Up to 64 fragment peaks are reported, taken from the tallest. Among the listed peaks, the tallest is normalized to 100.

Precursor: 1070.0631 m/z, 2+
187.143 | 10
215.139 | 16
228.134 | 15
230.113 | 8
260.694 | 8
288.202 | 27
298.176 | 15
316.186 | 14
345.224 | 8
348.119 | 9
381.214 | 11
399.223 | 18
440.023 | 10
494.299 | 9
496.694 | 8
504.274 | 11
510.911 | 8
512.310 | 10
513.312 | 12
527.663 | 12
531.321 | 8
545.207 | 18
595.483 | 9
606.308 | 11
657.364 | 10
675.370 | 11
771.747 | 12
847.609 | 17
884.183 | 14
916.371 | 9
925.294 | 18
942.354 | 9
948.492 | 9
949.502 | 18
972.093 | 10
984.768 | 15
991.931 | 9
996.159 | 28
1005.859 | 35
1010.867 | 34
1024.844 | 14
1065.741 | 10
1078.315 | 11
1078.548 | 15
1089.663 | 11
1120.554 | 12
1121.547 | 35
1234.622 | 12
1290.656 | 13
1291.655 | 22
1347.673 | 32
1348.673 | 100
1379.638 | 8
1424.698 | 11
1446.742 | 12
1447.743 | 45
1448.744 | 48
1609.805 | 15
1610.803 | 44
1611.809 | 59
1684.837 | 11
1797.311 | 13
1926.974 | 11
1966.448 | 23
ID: TITTLYVGGLGDTITETDLR (firm, 99%)
Formula: C93H155N23O34
Calculated mass: 2138.1107 Da
Explained intensity: 20%
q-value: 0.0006
Protein match: Pre-mRNA-splicing factor RBM22 (RBM22, Q9NW64)
Assigned peaks:
- a2, 187.143
- b2, 215.139
- y2, 288.202
- b3-H2O, 298.176
- b3, 316.186
- b4-H2O, 399.223
- y4, 504.274
- b5-H2O, 512.310
- b6-H2O, 675.370
- y8, 948.492
- y10, 1120.554
- y12, 1290.656
- y13, 1347.673
- y14, 1446.742
- y15, 1609.805

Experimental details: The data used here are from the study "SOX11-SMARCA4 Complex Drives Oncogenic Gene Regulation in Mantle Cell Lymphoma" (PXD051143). The sample material stems from Homo sapiens. Experimental condition: strain: JVM2; material: nuclear protein extract; genotype: BioID2 only (control); treatment: doxycycline 0.1 ug/mL and biotin 50 uM; time: 24 h; extract: streptavidin pull-down of biotinylated proteins. Enzymatic digestion was performed using trypsin. The peptide ions were fragmented by HCD; the mass spectrometer was Orbitrap Fusion Lumos.